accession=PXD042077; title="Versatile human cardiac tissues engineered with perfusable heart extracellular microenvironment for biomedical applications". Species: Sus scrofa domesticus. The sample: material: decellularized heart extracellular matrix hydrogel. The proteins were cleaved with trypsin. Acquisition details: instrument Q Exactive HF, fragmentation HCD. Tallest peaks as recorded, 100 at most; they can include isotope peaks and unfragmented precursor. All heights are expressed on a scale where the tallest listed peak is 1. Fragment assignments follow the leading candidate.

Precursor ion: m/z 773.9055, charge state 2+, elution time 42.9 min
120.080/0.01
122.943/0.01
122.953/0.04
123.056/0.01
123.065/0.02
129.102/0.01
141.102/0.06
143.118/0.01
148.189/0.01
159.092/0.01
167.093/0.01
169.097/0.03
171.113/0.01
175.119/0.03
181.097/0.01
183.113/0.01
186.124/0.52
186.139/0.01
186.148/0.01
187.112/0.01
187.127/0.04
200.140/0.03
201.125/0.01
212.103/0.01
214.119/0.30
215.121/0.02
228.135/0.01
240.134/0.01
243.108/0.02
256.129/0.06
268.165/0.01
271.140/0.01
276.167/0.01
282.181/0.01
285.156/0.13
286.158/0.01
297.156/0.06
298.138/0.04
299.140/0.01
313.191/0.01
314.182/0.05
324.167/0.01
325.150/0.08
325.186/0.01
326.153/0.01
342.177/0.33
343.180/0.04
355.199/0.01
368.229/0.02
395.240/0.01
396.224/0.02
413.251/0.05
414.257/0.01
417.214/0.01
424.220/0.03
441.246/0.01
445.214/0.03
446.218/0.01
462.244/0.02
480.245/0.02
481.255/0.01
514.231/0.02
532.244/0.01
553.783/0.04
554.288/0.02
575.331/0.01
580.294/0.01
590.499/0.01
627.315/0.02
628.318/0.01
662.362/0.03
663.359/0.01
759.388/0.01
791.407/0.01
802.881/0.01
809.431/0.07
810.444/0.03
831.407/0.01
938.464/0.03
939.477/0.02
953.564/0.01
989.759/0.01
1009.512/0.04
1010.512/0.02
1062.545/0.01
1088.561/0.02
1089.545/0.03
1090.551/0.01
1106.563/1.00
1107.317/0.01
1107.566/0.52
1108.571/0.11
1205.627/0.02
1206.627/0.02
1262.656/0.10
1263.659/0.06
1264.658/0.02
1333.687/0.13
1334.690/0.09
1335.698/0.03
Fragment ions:
- y1 +R, 175.12
- y2 +T, 276.17
- y3 +W, 462.24
- y4 +I, 575.33
- y5 +S, 662.36
- y6 +F, 809.43
- y8 +AE, 1009.51
- y9 +P, 1106.56
- y9^2, 553.78
- y10 +V, 1205.63
- y11 +G, 1262.66
- y12 +A, 1333.69
- b2 +[Carbamidomethyl]-GV, 214.12
- b3 +A, 285.16
- b4 +G, 342.18
- b5 +V, 441.25
- y9-H2O, 1088.56
- y9-NH3, 1089.55
- b4-H2O, 324.17
- a2, 186.12
- a4, 314.18
- a5, 413.25
- internal-PA-CO, 141.10
- internal-VA-CO, 143.12
- internal-PA, 169.10
- internal-VA, 171.11
- internal-SI-H2O, 183.11
- internal-SI, 201.13
- internal-VAG, 228.14
- internal-VPA, 268.17
- internal-PAE, 298.14
- internal-AGVP, 325.19
- internal-PAEFS, 532.24
- immonium F, 120.08
- immonium W, 159.09
- b2 isotope, 215.12
- b3 isotope, 286.16
- internal-PAE isotope, 299.14
- b4 isotope, 343.18
- a5 isotope, 414.26
- y9^2 isotope, 554.29
- y5 isotope, 663.36
- y8 isotope, 1010.51
- y9-NH3 isotope, 1090.55
- y9 isotope, 1107.57
- y9 2nd isotope, 1108.57
- y10 isotope, 1206.63
- y11 isotope, 1263.66
- y11 2nd isotope, 1264.66
- y12 isotope, 1334.69
- y12 2nd isotope, 1335.70
Best match: [Carbamidomethyl]-GVAGVPAEFSIWTR (prob. 60%)